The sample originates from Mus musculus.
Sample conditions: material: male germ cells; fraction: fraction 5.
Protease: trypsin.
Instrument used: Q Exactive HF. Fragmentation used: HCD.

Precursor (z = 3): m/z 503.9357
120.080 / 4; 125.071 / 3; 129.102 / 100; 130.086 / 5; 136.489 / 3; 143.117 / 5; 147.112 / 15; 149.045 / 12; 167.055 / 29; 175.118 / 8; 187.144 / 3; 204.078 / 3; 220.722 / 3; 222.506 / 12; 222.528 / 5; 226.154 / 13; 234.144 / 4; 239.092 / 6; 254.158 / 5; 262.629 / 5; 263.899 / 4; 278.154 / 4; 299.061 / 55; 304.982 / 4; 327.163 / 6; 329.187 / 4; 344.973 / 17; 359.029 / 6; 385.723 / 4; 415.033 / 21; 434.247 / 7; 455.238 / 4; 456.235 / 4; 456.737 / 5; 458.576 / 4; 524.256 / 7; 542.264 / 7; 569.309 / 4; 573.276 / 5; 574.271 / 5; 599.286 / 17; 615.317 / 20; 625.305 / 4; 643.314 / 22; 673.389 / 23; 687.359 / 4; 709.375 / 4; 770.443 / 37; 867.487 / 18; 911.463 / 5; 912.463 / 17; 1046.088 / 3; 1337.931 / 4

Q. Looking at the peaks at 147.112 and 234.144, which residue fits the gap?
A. The gap comes to 87.032. The residue that fits is serine (S), residue mass 87.032.

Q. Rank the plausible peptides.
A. RPSNSTPPPTQLSK, 99%

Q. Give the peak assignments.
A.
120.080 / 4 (?); 125.071 / 3 (?); 129.102 / 100 (y1-18); 130.086 / 5 (y1-17); 136.489 / 3 (?); 143.117 / 5 (?); 147.112 / 15 (y1); 149.045 / 12 (?); 167.055 / 29 (?); 175.118 / 8 (?); 187.144 / 3 (?); 204.078 / 3 (?); 220.722 / 3 (?); 222.506 / 12 (?); 222.528 / 5 (?); 226.154 / 13 (?); 234.144 / 4 (y2); 239.092 / 6 (?); 254.158 / 5 (b2); 262.629 / 5 (b5-18(2+)); 263.899 / 4 (?); 278.154 / 4 (?); 299.061 / 55 (?); 304.982 / 4 (?); 327.163 / 6 (internal-PTQ); 329.187 / 4 (?); 344.973 / 17 (?); 359.029 / 6 (?); 385.723 / 4 (y7(2+)); 415.033 / 21 (?); 434.247 / 7 (y8(2+)); 455.238 / 4 (b4); 456.235 / 4 (?); 456.737 / 5 (?); 458.576 / 4 (?); 524.256 / 7 (b5-18); 542.264 / 7 (b5); 569.309 / 4 (?); 573.276 / 5 (?); 574.271 / 5 (?); 599.286 / 17 (?); 615.317 / 20 (a6); 625.305 / 4 (b6-18); 643.314 / 22 (b6); 673.389 / 23 (y6); 687.359 / 4 (?); 709.375 / 4 (?); 770.443 / 37 (y7); 867.487 / 18 (y8); 911.463 / 5 (?); 912.463 / 17 (?); 1046.088 / 3 (?); 1337.931 / 4 (?)

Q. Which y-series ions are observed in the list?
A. y1, y2, y6, y7 and y8.

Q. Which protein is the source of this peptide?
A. Serine/threonine-protein phosphatase 2A 56 kDa regulatory subunit (Ppp2r5d, Q7TNL5), residues 51 to 64.

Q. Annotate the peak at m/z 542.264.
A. m/z 542.264 = b5; the first 5 residues (RPSNS), charge 1+.

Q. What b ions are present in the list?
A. b2, b4, b5 and b6.